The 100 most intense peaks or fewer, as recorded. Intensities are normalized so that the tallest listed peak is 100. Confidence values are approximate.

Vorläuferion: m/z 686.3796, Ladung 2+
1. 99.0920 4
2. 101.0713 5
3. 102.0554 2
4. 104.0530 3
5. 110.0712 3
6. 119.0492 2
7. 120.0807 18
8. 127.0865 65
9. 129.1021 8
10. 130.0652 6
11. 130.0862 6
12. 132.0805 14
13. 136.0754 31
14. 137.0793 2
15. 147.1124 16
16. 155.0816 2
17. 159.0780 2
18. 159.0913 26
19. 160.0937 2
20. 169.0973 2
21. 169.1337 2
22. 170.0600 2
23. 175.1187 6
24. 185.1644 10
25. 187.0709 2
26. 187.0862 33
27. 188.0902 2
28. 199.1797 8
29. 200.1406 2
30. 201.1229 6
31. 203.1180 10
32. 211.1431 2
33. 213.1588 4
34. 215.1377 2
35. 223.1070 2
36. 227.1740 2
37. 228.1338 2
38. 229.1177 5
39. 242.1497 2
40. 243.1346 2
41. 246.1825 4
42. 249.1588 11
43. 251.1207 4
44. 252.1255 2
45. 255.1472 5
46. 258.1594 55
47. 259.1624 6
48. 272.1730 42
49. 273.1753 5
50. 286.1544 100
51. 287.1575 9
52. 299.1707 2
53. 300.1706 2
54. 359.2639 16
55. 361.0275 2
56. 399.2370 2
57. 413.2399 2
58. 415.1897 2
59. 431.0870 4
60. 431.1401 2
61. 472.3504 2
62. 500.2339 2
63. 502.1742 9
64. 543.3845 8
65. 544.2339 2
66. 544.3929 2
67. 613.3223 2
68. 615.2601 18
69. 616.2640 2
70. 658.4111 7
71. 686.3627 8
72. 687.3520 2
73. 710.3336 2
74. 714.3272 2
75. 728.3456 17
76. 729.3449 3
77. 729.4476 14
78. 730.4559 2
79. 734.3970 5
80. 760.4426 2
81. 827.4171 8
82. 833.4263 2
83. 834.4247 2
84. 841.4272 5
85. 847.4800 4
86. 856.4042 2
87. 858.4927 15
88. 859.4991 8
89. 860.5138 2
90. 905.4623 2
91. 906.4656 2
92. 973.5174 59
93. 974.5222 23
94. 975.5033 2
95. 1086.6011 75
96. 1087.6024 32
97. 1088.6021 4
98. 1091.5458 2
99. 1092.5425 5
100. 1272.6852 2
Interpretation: VWIDEADAILVK [confident, 99%]
Modified residues: none
Elemental formula: C64H102N14O19
Bond coverage: 11 of 11
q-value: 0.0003
Observed mass: 1370.745 Da
Assignments: 147.1124 is y1 | 246.1825 is y2 | 359.2639 is y3 | 472.3504 is y4 | 543.3845 is y5 | 658.4111 is y6 | 729.4476 is y7 | 858.4927 is y8 | 973.5174 is y9 | 1086.6011 is y10 | 1272.6852 is y11 | 286.1544 is b2 | 399.2370 is b3 | 129.1021 is y1-18 | 130.0862 is y1-17 | 258.1594 is a2 | 185.1644 is int LV-28 | 187.0709 is int AD | 199.1797 is int IL-28 | 201.1229 is int ID-28 | 213.1588 is int LV | 227.1740 is int IL | 229.1177 is int ID | 272.1730 is int WI-28 | 300.1706 is int WI | 413.2399 is int DAIL | 431.1401 is int DEAD | 102.0554 is imm(E) | 159.0913 is imm(W) | 160.0937 is imm(W) iso1 | 259.1624 is a2 iso1 | 273.1753 is int WI-28 iso1 | 287.1575 is b2 iso1 | 544.3929 is y5 iso1 | 730.4559 is y7 iso1 | 859.4991 is y8 iso1 | 974.5222 is y9 iso1 | 1087.6024 is y10 iso1 | 1088.6021 is y10 iso2

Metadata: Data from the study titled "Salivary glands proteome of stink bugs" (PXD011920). Recorded for this sample: material: salivary glands (mature females); extract: soluble protein, trypsin digest. Digestion of the proteins employed trypsin. Data acquired on Q Exactive Plus.